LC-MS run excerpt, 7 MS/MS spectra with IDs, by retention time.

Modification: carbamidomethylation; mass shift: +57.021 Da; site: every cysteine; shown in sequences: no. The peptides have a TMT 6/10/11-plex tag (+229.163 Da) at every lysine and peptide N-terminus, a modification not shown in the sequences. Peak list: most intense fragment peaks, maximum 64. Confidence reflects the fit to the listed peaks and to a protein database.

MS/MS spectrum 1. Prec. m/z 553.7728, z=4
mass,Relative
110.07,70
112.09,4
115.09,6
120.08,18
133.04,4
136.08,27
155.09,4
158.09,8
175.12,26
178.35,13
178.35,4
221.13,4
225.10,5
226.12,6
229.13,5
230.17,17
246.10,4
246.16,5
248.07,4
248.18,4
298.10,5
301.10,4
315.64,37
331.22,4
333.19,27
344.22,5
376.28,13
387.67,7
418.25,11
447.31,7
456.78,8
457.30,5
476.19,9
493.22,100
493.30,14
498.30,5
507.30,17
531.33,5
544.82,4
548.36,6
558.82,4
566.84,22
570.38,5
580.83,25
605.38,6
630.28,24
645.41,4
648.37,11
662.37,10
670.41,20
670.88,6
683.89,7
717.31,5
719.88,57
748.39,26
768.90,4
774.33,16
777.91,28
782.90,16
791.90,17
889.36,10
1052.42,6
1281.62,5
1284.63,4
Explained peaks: immonium H (110.07), immonium R-17 (112.09), immonium F (120.08), immonium C(cam) (133.04), immonium Y (136.08), y1-17 (158.09), y1 (175.12), internal SH (225.10), internal PQ (226.12), y2-17 (229.13), whole tag (230.17), y2 (246.16), internal CS (248.07), internal HC (298.10), y5^2+ (315.64), b1 (331.22), y3 (333.19), b4^2+ (344.22), y7^2+ (387.67), b2 (418.25), b6^2+ (456.78), y4-17 (476.19), y4 (493.22), b7-18^2+ (498.30), b7^2+ (507.30), b3 (531.33), b8^2+ (580.83), y5 (630.28), b9^2+ (662.37), b4-17 (670.41), y6 (717.31), b10^2+ (719.88), b11^2+ (748.39), y7 (774.33), b12-18^2+ (782.90), b12^2+ (791.90), y8 (889.36), y9 (1052.42)
ID: TSLRPQTFYDGSHCSAR
P(correct): 99%

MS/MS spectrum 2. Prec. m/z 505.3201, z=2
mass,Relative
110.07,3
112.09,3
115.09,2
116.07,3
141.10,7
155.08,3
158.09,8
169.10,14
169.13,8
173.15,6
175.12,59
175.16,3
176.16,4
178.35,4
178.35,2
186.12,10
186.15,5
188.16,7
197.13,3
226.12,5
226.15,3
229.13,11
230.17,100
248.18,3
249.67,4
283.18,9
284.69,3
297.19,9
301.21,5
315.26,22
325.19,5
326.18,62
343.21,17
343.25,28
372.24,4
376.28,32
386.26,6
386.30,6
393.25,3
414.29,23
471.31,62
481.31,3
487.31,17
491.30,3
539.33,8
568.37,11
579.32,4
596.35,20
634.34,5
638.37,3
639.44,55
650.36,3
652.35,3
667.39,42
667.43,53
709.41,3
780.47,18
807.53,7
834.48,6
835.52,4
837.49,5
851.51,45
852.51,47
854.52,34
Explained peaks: immonium R-17 (112.09), internal PA-28 (141.10), internal GP (155.08), y1-17 (158.09), internal PA (169.10), internal PV-28 (169.13), y1 (175.12), internal PV (197.13), internal AGP (226.12), y2-17 (229.13), whole tag (230.17), a1 (315.26), internal AGPV (325.19), y3-17 (326.18), y3 (343.21), b1 (343.25), a2 (386.30), b2 (414.29), b3 (471.31), y5 (539.33), b4 (568.37), y6-17 (579.32), y6 (596.35), a5 (639.44), y7-17 (650.36), y7 (667.39), b5 (667.43), a7 (807.53), b7 (835.52)
ID: LAGPVPAR
P(correct): 99%

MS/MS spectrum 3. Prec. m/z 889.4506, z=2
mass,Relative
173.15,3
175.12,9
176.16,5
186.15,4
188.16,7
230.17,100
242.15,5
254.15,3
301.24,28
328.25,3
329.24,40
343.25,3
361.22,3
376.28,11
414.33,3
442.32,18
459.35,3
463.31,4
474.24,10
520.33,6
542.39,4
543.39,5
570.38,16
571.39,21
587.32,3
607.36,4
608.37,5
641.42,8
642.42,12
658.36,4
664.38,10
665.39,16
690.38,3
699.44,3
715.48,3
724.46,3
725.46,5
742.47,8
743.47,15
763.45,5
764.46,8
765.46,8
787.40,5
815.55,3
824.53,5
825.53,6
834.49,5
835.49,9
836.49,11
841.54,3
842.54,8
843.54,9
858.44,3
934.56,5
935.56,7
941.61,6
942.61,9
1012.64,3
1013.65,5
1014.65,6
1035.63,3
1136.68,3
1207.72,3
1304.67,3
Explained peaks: y1 (175.12), whole tag (230.17), y3 (361.22), b2 (474.24), b3 (587.32), b4 (658.36), y6 (690.38), b5 (787.40), b6 (858.44), y12 (1304.67)
ID: EDLAEATESLESVR
P(correct): 90%

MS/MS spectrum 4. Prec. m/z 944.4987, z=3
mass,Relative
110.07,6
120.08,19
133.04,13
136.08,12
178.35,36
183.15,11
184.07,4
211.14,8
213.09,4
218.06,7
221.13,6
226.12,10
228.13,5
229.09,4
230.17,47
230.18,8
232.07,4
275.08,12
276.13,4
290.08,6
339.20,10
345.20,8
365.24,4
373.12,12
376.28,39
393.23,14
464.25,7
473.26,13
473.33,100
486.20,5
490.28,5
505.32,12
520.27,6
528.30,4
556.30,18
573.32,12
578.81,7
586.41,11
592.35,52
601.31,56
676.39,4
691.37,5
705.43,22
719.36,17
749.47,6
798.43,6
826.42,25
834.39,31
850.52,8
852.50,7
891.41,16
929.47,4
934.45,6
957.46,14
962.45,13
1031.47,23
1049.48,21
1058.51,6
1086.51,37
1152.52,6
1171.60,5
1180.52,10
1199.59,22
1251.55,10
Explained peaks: immonium C(cam) (133.04), immonium Y (136.08), whole tag (230.17), internal PLQ (339.20), b1 (345.20), y1 (376.28), b2 (473.26), y2 (473.33), internal PQME (486.20), a3 (573.32), y3 (586.41), b3 (601.31), y4 (749.47), a5 (798.43), b5 (826.42), y5 (850.52), a6 (929.47), b6 (957.46), a7 (1058.51), b7 (1086.51), y18-17^2+ (1171.60), b8 (1199.59)
ID: DQQPQMELPLQGCNITYIPK
P(correct): 99%

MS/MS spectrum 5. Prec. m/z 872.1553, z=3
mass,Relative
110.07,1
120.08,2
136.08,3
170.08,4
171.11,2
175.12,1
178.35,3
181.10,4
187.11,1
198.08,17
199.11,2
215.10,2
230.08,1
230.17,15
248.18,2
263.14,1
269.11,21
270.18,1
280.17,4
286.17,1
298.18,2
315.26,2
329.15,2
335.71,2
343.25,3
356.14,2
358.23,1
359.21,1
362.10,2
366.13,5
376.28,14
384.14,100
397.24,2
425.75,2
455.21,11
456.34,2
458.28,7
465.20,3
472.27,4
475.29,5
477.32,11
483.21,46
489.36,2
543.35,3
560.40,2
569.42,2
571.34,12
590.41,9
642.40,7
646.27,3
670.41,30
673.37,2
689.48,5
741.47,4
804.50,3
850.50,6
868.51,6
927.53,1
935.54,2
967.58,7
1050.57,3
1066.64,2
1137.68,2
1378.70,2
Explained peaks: internal GGD (230.08), whole tag (230.17), internal VVA (270.18), internal VPT-18 (280.17), internal VPT (298.18), internal VGGD (329.15), b1 (358.23), internal DMD (362.10), y1 (376.28), internal VVPT (397.24), b2 (472.27), y2 (477.32), a3 (543.35), b3 (571.34), y3 (590.41), b4 (670.41), y4 (689.48), y5 (804.50), b6-18 (850.50), b6 (868.51), y6 (935.54), b7 (967.58), y7 (1050.57), b8 (1066.64), b9 (1137.68), y11 (1378.70)
ID: QNVVPTVVAVGGDVDMDVLTK
P(correct): 99%

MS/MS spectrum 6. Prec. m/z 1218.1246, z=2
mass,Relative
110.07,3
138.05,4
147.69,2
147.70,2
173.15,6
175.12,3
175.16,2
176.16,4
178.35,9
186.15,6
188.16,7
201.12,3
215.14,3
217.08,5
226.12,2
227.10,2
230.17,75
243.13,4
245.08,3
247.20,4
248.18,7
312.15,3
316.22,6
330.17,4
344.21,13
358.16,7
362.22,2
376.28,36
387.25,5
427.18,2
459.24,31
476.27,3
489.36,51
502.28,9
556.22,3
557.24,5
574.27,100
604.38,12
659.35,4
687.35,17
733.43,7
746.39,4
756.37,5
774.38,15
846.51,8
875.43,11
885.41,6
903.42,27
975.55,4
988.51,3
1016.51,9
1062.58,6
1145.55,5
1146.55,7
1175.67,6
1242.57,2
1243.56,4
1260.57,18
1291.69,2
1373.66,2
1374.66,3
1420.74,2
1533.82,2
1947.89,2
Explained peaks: internal IS (201.12), internal EL-28 (215.14), internal SE (217.08), whole tag (230.17), internal EL (243.13), internal ED (245.08), internal ISE-18 (312.15), a1 (316.22), internal ISE (330.17), b1 (344.21), internal LED (358.16), y1 (376.28), b2 (459.24), y2 (489.36), b3-17 (557.24), b3 (574.27), y3 (604.38), a4 (659.35), b4 (687.35), y4 (733.43), a5 (746.39), b5-18 (756.37), b5 (774.38), y5 (846.51), a6 (875.43), b6-18 (885.41), b6 (903.42), y6 (975.55), a7 (988.51), b7 (1016.51), y7 (1062.58), b8 (1145.55), b8 13C (1146.55), y8 (1175.67), b9-18 (1242.57), b9-17 (1243.56), b9 (1260.57), b10 (1373.66), b10 13C (1374.66)
ID: NDDISELEDLSELEDLK
P(correct): 99%

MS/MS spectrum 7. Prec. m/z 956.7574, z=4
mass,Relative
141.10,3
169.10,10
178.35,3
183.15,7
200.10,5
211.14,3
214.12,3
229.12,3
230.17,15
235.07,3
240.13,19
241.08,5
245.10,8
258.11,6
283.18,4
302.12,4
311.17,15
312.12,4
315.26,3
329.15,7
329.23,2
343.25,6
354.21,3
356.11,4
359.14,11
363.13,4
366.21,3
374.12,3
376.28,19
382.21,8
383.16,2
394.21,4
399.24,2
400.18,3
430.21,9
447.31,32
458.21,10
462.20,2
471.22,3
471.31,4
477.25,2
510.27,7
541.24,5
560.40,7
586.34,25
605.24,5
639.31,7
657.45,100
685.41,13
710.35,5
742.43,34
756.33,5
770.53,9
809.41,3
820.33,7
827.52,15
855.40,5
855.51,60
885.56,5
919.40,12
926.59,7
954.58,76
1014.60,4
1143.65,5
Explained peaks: internal PA-28 (141.10), internal PA (169.10), internal IP-28 (183.15), internal AQ (200.10), internal IP (211.14), internal GGV (214.12), internal VE (229.12), whole tag (230.17), internal M(+15.99)S (235.07), internal PAA (240.13), internal PM(+15.99) (245.10), internal QE (258.11), internal PM(+15.99)G (302.12), internal PAAA (311.17), a1 (315.26), internal AQE (329.15), y4^2+ (329.23), b1 (343.25), internal EED-18 (356.11), internal PM(+15.99)GG (359.14), internal M(+15.99)SGA (363.13), internal EED (374.12), y1 (376.28), internal PAAAA (382.21), internal QDVG (400.18), y2 (447.31), internal PM(+15.99)GGV (458.21), b2 (471.31), internal PAAAAQ (510.27), y3 (560.40), b3 (586.34), internal PM(+15.99)GGVM(+15.99) (605.24), y4 (657.45), b4 (685.41), b5 (742.43), y5 (770.53), a6 (827.52), b6 (855.51), y6 (885.56), a7 (926.59), b7 (954.58), y7 (1014.60), y8 (1143.65)
ID: IQDVGLVPM(+15.99)GGVM(+15.99)SGAVPAAAAQEAVEEDIPIAK
P(correct): 90%

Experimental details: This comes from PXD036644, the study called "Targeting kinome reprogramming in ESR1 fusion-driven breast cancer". The study's record names Homo sapiens and Mus musculus. The study profiles proteome, phosphoproteome and enriched kinome of estrogen receptor-positive breast cancer patient-derived xenograft tumors, including ESR1 fusion-driven models, to find kinase reprogramming that could be targeted. Tumors were compared in multiplexed TMT experiments with deep fractionation and by targeted kinobead assays. Experimental condition: material: patient-derived xenograft tumor; clinical group: ER-positive breast cancer; fraction: 04. Proteolysis: trypsin. Run on LTQ Orbitrap, fragmented with HCD.